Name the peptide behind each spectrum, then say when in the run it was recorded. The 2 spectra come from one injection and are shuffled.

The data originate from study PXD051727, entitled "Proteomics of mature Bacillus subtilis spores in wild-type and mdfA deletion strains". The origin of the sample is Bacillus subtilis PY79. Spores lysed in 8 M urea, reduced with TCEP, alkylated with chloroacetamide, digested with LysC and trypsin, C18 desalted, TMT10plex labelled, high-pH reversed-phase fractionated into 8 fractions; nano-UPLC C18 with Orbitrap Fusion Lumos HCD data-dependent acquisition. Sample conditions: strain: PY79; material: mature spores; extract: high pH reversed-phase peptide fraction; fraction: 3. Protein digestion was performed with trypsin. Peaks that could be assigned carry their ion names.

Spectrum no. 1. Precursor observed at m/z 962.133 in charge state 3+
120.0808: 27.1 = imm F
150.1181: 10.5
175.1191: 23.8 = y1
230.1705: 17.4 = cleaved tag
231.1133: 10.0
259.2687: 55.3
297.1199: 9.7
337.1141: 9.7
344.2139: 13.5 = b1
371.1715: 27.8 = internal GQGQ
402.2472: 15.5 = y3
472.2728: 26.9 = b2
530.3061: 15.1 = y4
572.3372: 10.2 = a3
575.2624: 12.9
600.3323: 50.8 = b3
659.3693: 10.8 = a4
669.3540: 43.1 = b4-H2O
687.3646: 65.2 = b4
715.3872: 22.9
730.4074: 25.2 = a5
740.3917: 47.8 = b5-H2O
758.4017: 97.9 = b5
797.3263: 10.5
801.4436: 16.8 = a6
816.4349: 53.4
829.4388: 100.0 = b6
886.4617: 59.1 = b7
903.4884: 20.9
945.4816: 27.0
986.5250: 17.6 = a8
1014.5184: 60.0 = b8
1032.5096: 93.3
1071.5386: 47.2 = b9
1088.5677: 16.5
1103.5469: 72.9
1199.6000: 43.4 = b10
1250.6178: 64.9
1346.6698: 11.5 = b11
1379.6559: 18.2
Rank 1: (+229.16)-NQQSAAGQGQFGTEFASETDAQQVR
Confidence: almost certain
Eluted at 48.5 min

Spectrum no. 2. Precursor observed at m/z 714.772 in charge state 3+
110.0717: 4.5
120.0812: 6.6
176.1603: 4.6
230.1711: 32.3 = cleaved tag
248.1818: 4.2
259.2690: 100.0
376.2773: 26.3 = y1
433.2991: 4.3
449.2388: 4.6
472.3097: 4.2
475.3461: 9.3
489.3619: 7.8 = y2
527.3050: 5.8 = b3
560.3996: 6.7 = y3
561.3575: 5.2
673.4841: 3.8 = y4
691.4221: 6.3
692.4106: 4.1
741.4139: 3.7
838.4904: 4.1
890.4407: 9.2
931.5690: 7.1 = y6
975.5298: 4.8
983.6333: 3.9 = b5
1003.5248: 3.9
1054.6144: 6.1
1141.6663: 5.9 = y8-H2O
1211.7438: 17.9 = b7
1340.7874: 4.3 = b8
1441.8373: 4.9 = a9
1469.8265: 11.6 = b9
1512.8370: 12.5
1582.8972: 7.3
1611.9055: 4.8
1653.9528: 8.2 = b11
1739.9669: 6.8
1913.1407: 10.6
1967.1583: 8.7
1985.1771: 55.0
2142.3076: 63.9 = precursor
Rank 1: (+229.16)-PAEVK(+229.16)IDEELALK(+229.16)
Confidence: almost certain
Eluted at 85.3 min